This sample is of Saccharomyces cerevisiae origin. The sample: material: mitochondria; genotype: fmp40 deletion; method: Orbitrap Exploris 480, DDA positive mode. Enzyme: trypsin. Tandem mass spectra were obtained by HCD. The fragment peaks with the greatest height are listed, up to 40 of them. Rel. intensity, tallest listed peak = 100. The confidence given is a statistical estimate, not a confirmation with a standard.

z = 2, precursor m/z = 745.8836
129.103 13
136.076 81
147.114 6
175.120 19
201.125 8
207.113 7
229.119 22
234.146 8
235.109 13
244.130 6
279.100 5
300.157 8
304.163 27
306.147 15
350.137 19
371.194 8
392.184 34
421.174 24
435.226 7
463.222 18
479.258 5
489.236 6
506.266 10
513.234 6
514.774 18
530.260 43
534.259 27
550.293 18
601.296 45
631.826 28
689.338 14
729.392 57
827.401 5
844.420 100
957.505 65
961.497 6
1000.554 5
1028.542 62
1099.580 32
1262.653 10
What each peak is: {"175.120": "y1", "304.163": "y2", "530.260": "y4", "601.296": "y5", "729.392": "y6", "844.420": "y7", "957.505": "y8", "479.258": "y8++", "1028.542": "y9", "514.774": "y9++", "1099.580": "y10", "550.293": "y10++", "1262.653": "y11", "631.826": "y11++", "689.338": "y12++", "229.119": "b2", "392.184": "b3", "463.222": "b4", "534.259": "b5", "961.497": "b9", "513.234": "y4-NH3", "827.401": "y7-NH3", "506.266": "y9-NH3++", "201.125": "a2", "435.226": "a4", "207.113": "internal YA-CO", "235.109": "internal YA", "244.130": "internal DK", "279.100": "internal DY", "300.157": "internal AID", "306.147": "internal YAA", "350.137": "internal DYA", "371.194": "internal AAID", "421.174": "internal DYAA", "136.076": "imm. Y"}
Leading candidate: LDYAAIDKAPEER
How sure: 0.99
Modified residues: none; Mass error: +7.6 ppm; Bonds covered: 11 of 12; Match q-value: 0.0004; Specificity: one end was not made by the enzyme; Residues the ladder does not order: P10-E11